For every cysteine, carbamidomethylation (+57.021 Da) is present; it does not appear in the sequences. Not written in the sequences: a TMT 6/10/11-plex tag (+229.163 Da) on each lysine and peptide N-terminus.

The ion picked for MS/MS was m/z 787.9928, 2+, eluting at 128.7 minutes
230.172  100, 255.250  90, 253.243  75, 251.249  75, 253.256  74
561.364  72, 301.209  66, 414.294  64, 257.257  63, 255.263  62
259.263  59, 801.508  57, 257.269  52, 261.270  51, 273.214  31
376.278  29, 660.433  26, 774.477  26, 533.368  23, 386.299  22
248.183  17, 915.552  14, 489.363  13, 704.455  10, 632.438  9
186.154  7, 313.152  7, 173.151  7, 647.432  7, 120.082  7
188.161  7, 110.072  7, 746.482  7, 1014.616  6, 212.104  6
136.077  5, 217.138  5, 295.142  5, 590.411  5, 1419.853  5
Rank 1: ALFVNPGGTIK [0.99]
PTMs: only the fixed ones | Intensity explained: 48% | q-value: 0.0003 | Measured neutral mass: 1573.971 Da
Ion assignments: 120.082 = imm. F, 212.104 = internal-PGG, 230.172 = cleaved tag, 273.214 = a1, 301.209 = b1, 313.152 = internal-PGGT, 376.278 = y1, 386.299 = a2, 414.294 = b2, 489.363 = y2, 533.368 = a3, 561.364 = b3, 590.411 = y3, 632.438 = a4, 647.432 = y4, 660.433 = b4, 704.455 = y5, 746.482 = a5, 774.477 = b5, 801.508 = y6, 915.552 = y7, 1014.616 = y8

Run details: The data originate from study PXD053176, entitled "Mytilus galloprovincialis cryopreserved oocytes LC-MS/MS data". The sample was taken from Mytilus galloprovincialis. The sample: material: oocytes; multiplexed conditions: seawater control, DMSO 1.5 M, ethylene glycol 1.5 M, each cryoprotectant with flash freezing or monitored slow freezing; fraction: 8. The enzyme used for digestion was trypsin. MS/MS acquired on LTQ Orbitrap Elite.